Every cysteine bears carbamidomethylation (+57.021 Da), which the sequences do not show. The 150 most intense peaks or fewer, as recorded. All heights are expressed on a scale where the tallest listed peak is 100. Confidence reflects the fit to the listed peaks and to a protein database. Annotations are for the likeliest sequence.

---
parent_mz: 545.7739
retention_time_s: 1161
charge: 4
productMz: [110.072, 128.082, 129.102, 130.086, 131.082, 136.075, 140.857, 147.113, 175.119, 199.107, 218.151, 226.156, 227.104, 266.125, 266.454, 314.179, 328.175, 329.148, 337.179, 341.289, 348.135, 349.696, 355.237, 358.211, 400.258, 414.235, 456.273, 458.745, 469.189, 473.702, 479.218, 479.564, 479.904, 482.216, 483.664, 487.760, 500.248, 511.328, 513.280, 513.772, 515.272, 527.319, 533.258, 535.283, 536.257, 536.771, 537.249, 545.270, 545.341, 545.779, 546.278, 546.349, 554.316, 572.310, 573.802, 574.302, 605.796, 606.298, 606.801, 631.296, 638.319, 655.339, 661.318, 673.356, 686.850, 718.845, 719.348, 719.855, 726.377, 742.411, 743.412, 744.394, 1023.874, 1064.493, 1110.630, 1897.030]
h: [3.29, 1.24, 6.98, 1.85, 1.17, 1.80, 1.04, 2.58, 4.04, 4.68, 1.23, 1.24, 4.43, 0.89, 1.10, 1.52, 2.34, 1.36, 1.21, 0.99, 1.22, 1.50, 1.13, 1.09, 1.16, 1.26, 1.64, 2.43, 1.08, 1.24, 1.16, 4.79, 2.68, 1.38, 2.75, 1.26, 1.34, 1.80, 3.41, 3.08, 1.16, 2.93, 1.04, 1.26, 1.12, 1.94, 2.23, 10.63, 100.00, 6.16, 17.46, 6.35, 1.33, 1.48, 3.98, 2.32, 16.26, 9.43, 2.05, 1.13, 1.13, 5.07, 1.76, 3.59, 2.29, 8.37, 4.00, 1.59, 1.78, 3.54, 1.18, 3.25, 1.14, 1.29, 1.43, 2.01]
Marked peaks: [(147.113, "y1 +K"), (742.411, "y7"), (605.796, "y11++"), (718.845, "y13++ +PE"), (479.564, "y13+++"), (572.310, "b6"), (673.356, "b7 +T"), (337.179, "b7++"), (744.394, "b8 +A"), (129.102, "y1-H2O"), (130.086, "y1-NH3"), (355.237, "y3-NH3"), (314.179, "y6-H2O++"), (573.802, "y11-CH4SO++"), (661.318, "y12-H2O++"), (686.850, "y13-CH4SO++"), (655.339, "b7-H2O"), (328.175, "b7-H2O++"), (726.377, "b8-H2O"), (199.107, "internal PE-CO"), (226.156, "internal PK"), (227.104, "internal PE"), (469.189, "internal PSHM(ox)"), (110.072, "imm H"), (574.302, "y11-CH4SO++ 13C"), (606.298, "y11++ 13C"), (606.801, "y11++ 13C2"), (719.348, "y13++ 13C"), (719.855, "y13++ 13C2"), (743.412, "y7 13C")]
Ranking: {"KVDTAGTAPEPSHM(ox)PESGPKK": "fairly confident, 90%"}
Molecular formula: C92H150N26O33S
Bond coverage: 6 of 20
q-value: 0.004
Stretches of unproven order: K1-G6, P9-E10, P11-M14, P15-K20

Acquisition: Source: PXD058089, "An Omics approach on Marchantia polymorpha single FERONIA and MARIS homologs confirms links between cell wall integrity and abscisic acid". Sample origin: Marchantia polymorpha. Sample details: run type: fraction series; material: thallus with rhizoids; pooled conditions: Tak-1, Tak-2, Mpfer-1, Mpmri-1; extract: strong cation exchange fractionation; fraction: SCX fraction 8. Enzyme used for proteolysis: trypsin. Spectra were recorded on Q Exactive Plus using HCD fragmentation.